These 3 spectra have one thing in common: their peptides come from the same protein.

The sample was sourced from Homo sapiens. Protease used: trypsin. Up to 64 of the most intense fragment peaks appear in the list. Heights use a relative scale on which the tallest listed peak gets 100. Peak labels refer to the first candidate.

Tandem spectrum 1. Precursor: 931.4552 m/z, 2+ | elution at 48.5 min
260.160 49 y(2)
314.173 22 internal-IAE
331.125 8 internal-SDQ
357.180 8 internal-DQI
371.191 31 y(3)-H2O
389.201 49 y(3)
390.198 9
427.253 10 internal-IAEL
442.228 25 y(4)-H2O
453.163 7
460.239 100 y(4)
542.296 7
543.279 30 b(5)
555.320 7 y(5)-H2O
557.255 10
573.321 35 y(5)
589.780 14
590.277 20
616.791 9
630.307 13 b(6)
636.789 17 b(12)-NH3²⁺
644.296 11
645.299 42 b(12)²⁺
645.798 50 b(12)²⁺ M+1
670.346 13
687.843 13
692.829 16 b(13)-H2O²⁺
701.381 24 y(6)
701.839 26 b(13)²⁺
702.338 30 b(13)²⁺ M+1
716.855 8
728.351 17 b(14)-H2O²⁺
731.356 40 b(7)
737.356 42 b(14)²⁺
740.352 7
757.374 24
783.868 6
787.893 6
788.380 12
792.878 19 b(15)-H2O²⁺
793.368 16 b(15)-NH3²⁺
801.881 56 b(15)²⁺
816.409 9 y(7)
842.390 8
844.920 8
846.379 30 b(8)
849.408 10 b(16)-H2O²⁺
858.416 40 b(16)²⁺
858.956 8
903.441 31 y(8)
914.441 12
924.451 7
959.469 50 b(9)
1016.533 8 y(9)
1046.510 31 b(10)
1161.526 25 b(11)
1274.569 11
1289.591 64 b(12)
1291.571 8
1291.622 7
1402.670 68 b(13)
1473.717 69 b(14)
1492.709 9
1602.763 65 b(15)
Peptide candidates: {"KLEGDSTDLSDQIAELQ": "very strong"}

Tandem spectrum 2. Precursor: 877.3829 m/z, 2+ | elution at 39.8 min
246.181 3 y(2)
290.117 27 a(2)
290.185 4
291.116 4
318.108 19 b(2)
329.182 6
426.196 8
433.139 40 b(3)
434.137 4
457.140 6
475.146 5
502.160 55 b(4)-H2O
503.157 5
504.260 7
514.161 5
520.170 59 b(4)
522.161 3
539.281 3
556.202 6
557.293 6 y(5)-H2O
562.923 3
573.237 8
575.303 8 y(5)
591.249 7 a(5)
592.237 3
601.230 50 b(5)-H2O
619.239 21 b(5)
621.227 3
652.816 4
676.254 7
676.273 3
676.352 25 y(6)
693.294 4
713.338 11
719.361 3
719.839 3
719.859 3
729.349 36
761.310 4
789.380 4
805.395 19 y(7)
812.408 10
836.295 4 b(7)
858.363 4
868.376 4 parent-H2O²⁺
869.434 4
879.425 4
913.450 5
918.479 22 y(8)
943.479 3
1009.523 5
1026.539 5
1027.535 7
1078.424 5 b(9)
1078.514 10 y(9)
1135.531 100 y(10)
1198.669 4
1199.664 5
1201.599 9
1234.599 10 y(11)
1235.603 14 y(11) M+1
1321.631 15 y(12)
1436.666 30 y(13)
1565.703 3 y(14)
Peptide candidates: {"[Carbamidomethyl]-MEDSVGC[Carbamidomethyl]LETAEEVK": "strong"}

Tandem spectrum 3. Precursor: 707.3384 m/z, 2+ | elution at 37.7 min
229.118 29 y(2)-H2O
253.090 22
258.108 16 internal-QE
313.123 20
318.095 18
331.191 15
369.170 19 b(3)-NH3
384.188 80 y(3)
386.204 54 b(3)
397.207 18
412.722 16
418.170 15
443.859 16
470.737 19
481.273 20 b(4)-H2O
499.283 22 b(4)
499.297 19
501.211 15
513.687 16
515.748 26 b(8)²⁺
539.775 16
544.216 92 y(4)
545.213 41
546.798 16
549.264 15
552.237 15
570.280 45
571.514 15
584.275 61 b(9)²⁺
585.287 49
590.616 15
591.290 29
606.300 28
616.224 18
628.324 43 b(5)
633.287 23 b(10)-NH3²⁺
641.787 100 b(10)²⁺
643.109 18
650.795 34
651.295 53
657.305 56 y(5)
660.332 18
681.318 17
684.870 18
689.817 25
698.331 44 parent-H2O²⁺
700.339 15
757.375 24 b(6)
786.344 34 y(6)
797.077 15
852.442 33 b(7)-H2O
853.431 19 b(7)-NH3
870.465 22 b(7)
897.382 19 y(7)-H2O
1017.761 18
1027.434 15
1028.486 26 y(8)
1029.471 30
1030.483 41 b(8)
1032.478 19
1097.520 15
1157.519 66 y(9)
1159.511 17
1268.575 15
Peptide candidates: {"KQELEEIC[Carbamidomethyl]HDL": "very strong"}

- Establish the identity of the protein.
  Myosin-9 (MYH9, P35579).